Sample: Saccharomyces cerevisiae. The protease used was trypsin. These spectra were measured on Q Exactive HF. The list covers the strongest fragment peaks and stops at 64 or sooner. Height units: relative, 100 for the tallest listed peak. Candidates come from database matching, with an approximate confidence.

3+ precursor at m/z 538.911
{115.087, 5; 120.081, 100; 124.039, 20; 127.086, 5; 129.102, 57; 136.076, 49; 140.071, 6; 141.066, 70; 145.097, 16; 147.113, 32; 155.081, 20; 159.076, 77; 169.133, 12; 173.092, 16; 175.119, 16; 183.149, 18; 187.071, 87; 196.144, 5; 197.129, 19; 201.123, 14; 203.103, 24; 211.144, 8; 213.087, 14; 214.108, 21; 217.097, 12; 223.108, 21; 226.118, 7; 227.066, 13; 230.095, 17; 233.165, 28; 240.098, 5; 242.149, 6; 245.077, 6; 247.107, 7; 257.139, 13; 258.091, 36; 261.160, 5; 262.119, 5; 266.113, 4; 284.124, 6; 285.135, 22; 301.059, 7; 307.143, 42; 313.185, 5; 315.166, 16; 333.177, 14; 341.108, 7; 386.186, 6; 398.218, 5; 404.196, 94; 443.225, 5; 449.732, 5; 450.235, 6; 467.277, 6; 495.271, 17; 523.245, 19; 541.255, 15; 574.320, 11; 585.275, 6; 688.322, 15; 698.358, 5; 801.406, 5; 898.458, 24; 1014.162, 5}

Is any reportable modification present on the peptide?
Yes. Present: carbamidomethylation on C13.

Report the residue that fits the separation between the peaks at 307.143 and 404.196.
Gap of 97.053 observed, consistent with residue mass 97.053 for proline (P).

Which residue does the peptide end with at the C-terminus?
It is lysine (K).

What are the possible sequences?
GEATEDNPLFHPC(+57.02)K, near certain

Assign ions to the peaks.
imm(F)	120.081
y1-18	129.102
y1	147.113
a2	159.076
b2	187.071
b3-18	240.098
y2	307.143
y3-18	386.186
LFH internal	398.218
y3	404.196
y7^2	449.732
y7^2 isotope	450.235
PLFH internal	495.271
y4-18	523.245
y4	541.255
y5	688.322
y6	801.406
y7	898.458